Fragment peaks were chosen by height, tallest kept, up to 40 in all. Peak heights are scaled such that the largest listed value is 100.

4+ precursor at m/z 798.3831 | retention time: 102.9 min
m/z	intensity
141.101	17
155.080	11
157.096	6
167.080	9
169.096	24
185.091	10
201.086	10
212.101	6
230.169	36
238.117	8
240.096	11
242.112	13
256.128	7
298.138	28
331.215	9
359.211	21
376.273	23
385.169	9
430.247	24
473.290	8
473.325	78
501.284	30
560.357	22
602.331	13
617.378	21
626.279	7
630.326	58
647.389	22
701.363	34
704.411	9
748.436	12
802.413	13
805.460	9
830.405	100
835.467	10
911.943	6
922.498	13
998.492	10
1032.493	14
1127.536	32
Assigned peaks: 376.273 = y1 +K(+229.16), 473.325 = y2 +P, 560.357 = y3 +S, 647.389 = y4 +S, 748.436 = y5 +T, 835.467 = y6 +S, 922.498 = y7 +S, 911.943 = y17++, 1032.493 = y20++ +PGS, 359.211 = b1 +(+229.16)-E, 430.247 = b2 +A, 501.284 = b3 +A, 630.326 = b4 +E, 701.363 = b5 +A, 830.405 = b6 +E, 998.492 = b8 +PA, 1127.536 = b9 +E, 331.215 = a1, 473.290 = a3, 602.331 = a4, 802.413 = a6, 141.101 = int PA-CO, 155.080 = int PG, 157.096 = int SP-CO, 167.080 = int SP-H2O, 169.096 = int PA, 185.091 = int SP, 201.086 = int AE, 238.117 = int PSA-H2O, 242.112 = int PGS, 256.128 = int PSA, 298.138 = int AEP, 385.169 = int PSAE, 230.169 = cleaved tag
Interpretation: (+229.16)-EAAEAEPAEPGSPSAETEGASASSTSSPK(+229.16)
Reliability: 0.99
Elemental formula: C126[13C]8H214N32[15N]2O55 | Mass error: -5.3 ppm | Matched intensity: 92% | Backbone bonds with an ion: 16 of 28 | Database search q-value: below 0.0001 | Neutral mass: 3189.503 Da

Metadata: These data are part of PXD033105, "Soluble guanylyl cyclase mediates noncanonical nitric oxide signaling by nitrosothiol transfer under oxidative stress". The study's record names Mus musculus and Rattus norvegicus. Digestion protease: trypsin. Source instrument: Q Exactive HF.